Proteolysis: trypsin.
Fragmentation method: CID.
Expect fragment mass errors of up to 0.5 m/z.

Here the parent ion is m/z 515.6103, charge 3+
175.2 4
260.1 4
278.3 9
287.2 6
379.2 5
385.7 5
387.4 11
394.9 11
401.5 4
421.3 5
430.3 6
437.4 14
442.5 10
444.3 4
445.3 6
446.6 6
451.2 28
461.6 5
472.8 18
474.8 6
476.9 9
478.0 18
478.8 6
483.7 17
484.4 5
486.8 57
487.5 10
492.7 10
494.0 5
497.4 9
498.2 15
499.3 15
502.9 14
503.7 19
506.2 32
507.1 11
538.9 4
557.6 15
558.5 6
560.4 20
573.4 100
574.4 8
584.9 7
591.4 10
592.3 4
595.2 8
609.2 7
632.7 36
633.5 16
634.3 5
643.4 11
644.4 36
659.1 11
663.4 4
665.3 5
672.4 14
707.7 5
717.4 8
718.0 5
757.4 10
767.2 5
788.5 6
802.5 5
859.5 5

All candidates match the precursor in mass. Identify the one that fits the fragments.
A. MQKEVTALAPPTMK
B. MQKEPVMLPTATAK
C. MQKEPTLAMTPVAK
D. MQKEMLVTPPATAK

A.

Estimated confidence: confident
Fragment assignments:
573.4	y5
486.8	b9^2
644.4	y6
451.2	b8^2
478.0	b9-H2O^2
643.4	y12^2
394.9	b7^2
757.4	y7
442.5	b8-H2O^2
278.3	y2
717.4	b6
574.4	y5+i
788.5	b7
287.2	y5^2
707.7	y13^2
260.1	b2